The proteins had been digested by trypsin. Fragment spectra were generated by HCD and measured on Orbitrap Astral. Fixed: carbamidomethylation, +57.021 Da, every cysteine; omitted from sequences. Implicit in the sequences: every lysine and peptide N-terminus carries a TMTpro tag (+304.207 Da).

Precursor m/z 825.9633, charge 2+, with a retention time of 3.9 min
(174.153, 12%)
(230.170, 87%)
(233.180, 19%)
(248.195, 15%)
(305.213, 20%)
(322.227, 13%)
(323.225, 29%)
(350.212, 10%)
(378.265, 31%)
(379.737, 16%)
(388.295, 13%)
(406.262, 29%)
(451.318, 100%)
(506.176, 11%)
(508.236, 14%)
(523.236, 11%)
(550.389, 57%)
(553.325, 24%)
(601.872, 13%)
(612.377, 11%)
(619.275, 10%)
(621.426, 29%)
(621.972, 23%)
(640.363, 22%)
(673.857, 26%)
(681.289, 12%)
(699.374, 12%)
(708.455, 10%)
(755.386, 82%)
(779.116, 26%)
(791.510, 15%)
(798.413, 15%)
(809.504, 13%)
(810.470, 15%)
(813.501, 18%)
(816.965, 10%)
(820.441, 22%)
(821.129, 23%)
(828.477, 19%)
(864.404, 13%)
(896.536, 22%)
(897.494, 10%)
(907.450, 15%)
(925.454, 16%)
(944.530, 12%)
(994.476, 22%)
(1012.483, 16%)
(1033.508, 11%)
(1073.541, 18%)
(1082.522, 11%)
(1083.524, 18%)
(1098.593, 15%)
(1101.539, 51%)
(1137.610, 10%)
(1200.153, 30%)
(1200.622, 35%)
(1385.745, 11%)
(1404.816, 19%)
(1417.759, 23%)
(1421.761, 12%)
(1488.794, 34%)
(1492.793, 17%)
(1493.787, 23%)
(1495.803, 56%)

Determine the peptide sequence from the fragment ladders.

The neutral mass is 1649.912 Da for the 2+ precursor at m/z 825.9633.

y series, read from the C-terminus, beginning at water plus a proton (19.018):
y1 451.318: +432.300 = K(+304.21)
y2 550.389: +99.071 = V
y3 621.426: +71.037 = A
y4 708.455: +87.029 = S
y5 809.504: +101.049 = T
y6 896.536: +87.032 = S
y8 1098.593: +202.057 = a gap that fits D + S (order open)
Difference between MH+ and the last y ion: 552.33 = a gap that fits F + T, after taking off the terminal +304.21 (order open)

In the b series, reading runs from the N-terminus and begins at a proton (1.007):
b1 406.262: +405.255 = T with the terminal +304.21
b2 553.325: +147.063 = F
b3 640.363: +87.038 = S
b4 755.386: +115.023 = D
b 1101.539: +346.153 = an unresolved gap
Taking water and the last b ion from MH+ leaves 531.37 = a gap that fits K(+304.21) + V (order open)

It matches TFSDSTSAVK, which is 1649.912 Da by calculation.

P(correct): 99%
Peak annotations: 451.32 = y1; 755.39 = b4; 550.39 = y2; 1101.54 = b8; 378.27 = a1; 621.43 = y3; 406.26 = b1; 553.33 = b2; 896.54 = y6; 640.36 = b3; 305.21 = intact tag; 1073.54 = a8; 1083.52 = b8-H2O; 1012.48 = b7-H2O; 925.45 = b6-H2O; 1098.59 = y8; 809.50 = y5; 708.46 = y4; 816.97 = parent-H2O 2+